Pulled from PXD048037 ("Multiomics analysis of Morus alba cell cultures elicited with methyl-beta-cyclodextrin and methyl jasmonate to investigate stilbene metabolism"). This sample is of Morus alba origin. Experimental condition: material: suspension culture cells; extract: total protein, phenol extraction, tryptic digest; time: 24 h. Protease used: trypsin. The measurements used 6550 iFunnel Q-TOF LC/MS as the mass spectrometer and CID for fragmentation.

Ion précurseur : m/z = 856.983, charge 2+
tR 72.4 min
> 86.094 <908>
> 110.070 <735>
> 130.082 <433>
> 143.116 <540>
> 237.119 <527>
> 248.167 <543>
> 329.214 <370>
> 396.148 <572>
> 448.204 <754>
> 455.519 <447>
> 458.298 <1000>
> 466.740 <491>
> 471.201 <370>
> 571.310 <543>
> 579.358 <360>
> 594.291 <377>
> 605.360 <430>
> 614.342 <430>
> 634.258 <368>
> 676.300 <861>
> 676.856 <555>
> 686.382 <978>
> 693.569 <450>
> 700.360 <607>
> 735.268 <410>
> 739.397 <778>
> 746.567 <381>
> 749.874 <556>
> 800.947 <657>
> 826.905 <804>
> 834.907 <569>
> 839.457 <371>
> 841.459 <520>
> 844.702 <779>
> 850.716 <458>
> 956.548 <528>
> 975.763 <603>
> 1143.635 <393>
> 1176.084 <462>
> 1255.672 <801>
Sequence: LLDQTSVTHLFPITK, probability 90%
Mods: none
Chemical formula: C79H129N19O23
Intensity explained: 32%
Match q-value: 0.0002
Source protein: Proteasome subunit alpha type-6 (L484_008166, W9SHH6)
Measured neutral mass: 1711.951 Da
Stretches of unproven order: L1-D3, Q4-T5, S6-V7, T8-L10, I13-K15
Peak annotations: 86.094 = Imm-L/I, 110.070 = Imm-H, 458.298 = y4, 571.310 = b5, 605.360 = y5, 676.856 = b12^2, 686.382 = y12^2, 739.397 = b7-H2O, 956.548 = y8, 1255.672 = b11